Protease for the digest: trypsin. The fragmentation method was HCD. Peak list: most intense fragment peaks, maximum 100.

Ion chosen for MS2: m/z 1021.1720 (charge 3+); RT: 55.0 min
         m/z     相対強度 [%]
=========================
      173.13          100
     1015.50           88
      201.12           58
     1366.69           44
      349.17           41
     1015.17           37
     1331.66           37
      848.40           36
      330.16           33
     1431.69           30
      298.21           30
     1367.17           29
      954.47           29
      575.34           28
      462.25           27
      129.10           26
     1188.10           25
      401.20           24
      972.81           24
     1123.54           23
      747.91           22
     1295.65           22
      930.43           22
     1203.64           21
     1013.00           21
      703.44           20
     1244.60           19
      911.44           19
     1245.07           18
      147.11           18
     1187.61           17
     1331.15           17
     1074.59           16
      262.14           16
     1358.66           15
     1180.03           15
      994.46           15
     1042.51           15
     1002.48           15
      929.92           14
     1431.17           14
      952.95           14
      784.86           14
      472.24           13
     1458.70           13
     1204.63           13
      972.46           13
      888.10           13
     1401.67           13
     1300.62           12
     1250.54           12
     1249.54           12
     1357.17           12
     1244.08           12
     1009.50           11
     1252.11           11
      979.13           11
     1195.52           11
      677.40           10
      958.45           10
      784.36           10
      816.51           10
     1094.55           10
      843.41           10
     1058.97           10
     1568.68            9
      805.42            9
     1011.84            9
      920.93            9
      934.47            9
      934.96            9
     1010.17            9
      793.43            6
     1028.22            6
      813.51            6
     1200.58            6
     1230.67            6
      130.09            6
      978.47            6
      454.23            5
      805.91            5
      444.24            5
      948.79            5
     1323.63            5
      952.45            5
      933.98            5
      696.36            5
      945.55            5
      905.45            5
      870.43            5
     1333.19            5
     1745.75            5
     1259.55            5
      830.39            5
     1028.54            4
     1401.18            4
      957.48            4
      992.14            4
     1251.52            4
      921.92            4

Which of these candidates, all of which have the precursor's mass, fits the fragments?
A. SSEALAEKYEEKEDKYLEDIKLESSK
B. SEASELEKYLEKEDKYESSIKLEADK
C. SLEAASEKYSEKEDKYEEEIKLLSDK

C fits best. The number of matched b and y ions is 4 for A, 4 for B and 35 for C.

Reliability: 0.99
What each peak is:
129.10: y1-18
130.09: y1-17
147.11: y1
173.13: a2
201.12: b2
262.14: y2
330.16: b3
349.17: y3
401.20: b4
444.24: y4-18
454.23: b5-18
462.25: y4
472.24: b5
575.34: y5
703.44: y6
747.91: y12^2
784.36: b14^2
784.86: b14^2+i
805.42: y13^2
816.51: y7
848.40: b15^2
911.44: y23^3
920.93: b16-18^2
929.92: b16^2
930.43: b16^2+i
933.98: y15^2
945.55: y8
954.47: y24^3
994.46: b17^2
1015.17: prec-18^3
1015.50: prec-17^3
1058.97: b18^2
1074.59: y9
1123.54: y18^2
1180.03: b20^2
1187.61: y19^2
1195.52: b11
1203.64: y10
1244.08: b21^2
1252.11: y20^2
1295.65: y21^2
1300.62: b22^2
1323.63: b12
1331.15: y22^2
1331.66: y22^2+i
1357.17: b23^2
1366.69: y11
1431.17: y24^2